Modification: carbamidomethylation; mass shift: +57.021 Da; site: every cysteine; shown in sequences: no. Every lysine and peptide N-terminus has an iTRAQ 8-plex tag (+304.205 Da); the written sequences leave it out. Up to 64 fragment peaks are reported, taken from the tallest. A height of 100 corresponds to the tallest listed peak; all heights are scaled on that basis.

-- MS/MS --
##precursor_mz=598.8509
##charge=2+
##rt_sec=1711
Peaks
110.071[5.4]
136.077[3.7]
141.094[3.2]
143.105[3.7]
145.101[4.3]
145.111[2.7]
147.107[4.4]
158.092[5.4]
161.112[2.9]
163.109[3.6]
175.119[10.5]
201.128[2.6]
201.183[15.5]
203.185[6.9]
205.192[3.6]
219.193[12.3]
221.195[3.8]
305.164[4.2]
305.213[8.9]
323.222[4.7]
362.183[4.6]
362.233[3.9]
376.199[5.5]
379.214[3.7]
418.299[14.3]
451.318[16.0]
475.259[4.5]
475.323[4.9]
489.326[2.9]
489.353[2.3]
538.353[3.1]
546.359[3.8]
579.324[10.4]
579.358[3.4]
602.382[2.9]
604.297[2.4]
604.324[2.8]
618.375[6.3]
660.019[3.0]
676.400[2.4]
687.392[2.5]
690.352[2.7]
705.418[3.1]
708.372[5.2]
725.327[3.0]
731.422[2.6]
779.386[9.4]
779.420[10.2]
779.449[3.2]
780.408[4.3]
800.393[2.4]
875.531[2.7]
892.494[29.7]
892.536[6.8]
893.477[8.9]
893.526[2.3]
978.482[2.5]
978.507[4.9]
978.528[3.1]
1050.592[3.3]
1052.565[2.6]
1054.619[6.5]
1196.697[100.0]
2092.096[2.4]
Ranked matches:
  LAESLGFR | 0.99
Modified residues: only the fixed ones | Molecular formula: C47[13C]7H89N14[15N]O15 | Bonds covered: 7 of 7 | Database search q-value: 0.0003 | Measured neutral mass: 1195.687 Da
Fragment matches: y1 +R (175.119), y3 +GF (379.214), y5 +SL (579.324), y6 +E (708.372), y7 +A (779.420), b1 +L (418.299), b2 +A (489.326), b3 +E (618.375), b4 +S (705.418), b6 +LG (875.531), y1-17 (158.092), y2-17 (305.164), y3-17 (362.183), y4-17 (475.259), y6-18 (690.352), b4-18 (687.392), parent (1196.697), intact tag (305.213)

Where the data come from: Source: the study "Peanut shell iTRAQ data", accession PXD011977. This one is from Arachis hypogaea. Sample conditions: run type: fraction series; material: shell; extract: high-pH reversed-phase peptide fraction; itraq channels: mixed treatment conditions. Cleavage enzyme: trypsin. Measured on TripleTOF 5600.